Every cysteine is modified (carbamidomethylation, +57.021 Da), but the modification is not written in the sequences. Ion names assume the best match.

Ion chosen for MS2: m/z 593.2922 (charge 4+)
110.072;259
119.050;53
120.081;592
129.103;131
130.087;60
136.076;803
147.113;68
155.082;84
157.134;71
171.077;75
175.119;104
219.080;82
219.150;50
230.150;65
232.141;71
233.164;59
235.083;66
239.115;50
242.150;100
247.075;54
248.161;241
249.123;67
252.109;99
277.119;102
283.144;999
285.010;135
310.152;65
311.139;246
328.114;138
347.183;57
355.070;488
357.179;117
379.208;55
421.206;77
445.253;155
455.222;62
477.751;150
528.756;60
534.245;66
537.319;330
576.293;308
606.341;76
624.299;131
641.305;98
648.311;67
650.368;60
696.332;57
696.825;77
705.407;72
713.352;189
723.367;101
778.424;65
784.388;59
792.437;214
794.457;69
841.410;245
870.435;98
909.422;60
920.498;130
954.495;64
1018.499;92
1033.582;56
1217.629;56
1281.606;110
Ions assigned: 175.12 (y1 +R); 232.14 (y2 +G); 445.25 (y4 +NV); 576.29 (y5 +M); 713.35 (y6 +H); 357.18 (y6++); 784.39 (y7 +A); 841.41 (y8 +G); 421.21 (y8++); 954.50 (y9 +I); 477.75 (y9++); 1281.61 (y12 +PDD); 641.31 (y12++); 311.14 (b2 +YF); 696.33 (y6-NH3); 696.83 (y13-NH3++); 283.14 (a2); 239.12 (internal TH); 242.15 (internal LQ); 310.15 (internal ATH); 328.11 (internal PDD); 379.21 (internal IGAH); 110.07 (immonium H); 120.08 (immonium F); 136.08 (immonium Y)
Top candidate: YFLQATHVQPDDIGAHMNVGR as its M+1 isotope [90%]
PTMs: none; Elemental formula: C104H157N31O31S; Monoisotopic mass: 2368.1382 Da; Explained intensity: 57%; Bond coverage: 10 of 20

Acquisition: The biological material was derived from Homo sapiens. Protease: trypsin. MS2 fragmentation method: HCD.